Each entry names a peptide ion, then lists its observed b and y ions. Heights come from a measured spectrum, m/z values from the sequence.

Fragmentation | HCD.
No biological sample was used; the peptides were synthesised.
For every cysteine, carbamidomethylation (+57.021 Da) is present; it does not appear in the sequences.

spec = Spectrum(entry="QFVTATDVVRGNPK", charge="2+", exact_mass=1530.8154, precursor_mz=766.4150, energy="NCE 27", data=[(147.113,5.6,"y1"),(244.166,62.7,"y2"),(276.134,64.6,"b2"),(375.203,46.8,"b3"),(415.230,7.4,"y4"),(571.331,9.7,"y5"),(579.317,9.3,"y11++"),(628.852,33.4,"y12++"),(670.399,15.4,"y6"),(702.386,31.4,"y13++"),(769.468,33.8,"y7"),(884.495,34.0,"y8"),(985.543,75.1,"y9"),(1056.580,68.9,"y10"),(1157.627,100.0,"y11"),(1256.696,58.1,"y12"),(1288.664,35.8,"b12")])

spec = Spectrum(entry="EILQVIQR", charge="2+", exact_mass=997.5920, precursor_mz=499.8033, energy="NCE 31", data=[(175.119,19.6,"y1"),(243.134,34.3,"b2"),(303.178,23.1,"y2"),(322.198,2.2,"y5++"),(356.218,3.6,"b3"),(378.740,4.9,"y6++"),(416.262,54.5,"y3"),(484.277,3.3,"b4"),(515.330,99.6,"y4"),(583.345,1.9,"b5"),(643.389,96.1,"y5"),(756.473,100.0,"y6"),(869.557,0.8,"y7")])

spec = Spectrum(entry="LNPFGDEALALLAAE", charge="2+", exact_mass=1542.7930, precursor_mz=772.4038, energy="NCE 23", data=[(148.060,89.3,"y1"),(219.098,100.0,"y2"),(228.134,39.3,"b2"),(290.135,40.4,"y3"),(403.219,28.9,"y4"),(472.255,7.1,"b4"),(516.303,17.9,"y5"),(587.340,18.3,"y6"),(644.304,3.9,"b6"),(844.384,10.2,"b8"),(900.504,3.7,"y9"),(957.468,15.3,"b9"),(1028.505,32.3,"b10"),(1141.589,46.0,"b11"),(1254.673,20.1,"b12"),(1396.747,6.1,"b14")])

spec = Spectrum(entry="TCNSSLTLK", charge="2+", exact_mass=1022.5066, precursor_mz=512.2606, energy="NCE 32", data=[(147.113,15.4,"y1"),(260.197,12.6,"y2"),(262.086,41.6,"b2"),(361.245,19.2,"y3"),(376.129,2.6,"b3"),(461.737,21.2,"y8++"),(463.161,1.5,"b4"),(474.329,7.7,"y4"),(561.361,14.7,"y5"),(648.393,34.2,"y6"),(762.436,100.0,"y7"),(922.466,15.1,"y8")])

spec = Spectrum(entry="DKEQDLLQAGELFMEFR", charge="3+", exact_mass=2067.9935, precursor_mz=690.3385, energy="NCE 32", data=[(175.119,11.7,"y1"),(226.119,3.0,"y3++"),(244.129,4.2,"b2"),(251.119,2.8,"b4++"),(308.632,1.7,"b5++"),(322.187,26.5,"y2"),(365.173,5.3,"y5++"),(365.174,5.3,"b6++"),(373.172,2.9,"b3"),(421.715,4.3,"y6++"),(421.716,4.3,"b7++"),(451.230,16.9,"y3"),(485.746,3.7,"b8++"),(501.230,5.0,"b4"),(521.264,4.6,"b9++"),(549.775,1.2,"b10++"),(550.266,0.8,"y9++"),(582.270,42.4,"y4"),(614.295,3.8,"y10++"),(614.296,3.8,"b11++"),(616.257,15.0,"b5"),(670.837,1.0,"y11++"),(670.838,1.0,"b12++"),(727.379,1.7,"y12++"),(729.339,100.0,"y5"),(729.341,100.0,"b6"),(842.423,50.5,"y6"),(842.425,50.5,"b7"),(970.484,8.6,"b8"),(971.466,15.5,"y7"),(1028.487,37.0,"y8"),(1041.521,3.2,"b9"),(1098.543,3.6,"b10"),(1099.524,29.8,"y9"),(1227.583,15.4,"y10"),(1227.585,15.4,"b11"),(1340.667,1.8,"y11"),(1340.669,1.8,"b12")])

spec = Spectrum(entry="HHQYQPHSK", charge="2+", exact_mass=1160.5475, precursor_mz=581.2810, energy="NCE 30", data=[(147.113,14.7,"y1"),(234.145,15.3,"y2"),(275.125,83.3,"b2"),(464.712,21.8,"b7++"),(468.257,80.9,"y4"),(508.228,23.7,"b8++"),(512.752,100.0,"y8++"),(694.306,49.7,"b5"),(887.437,66.2,"y7")])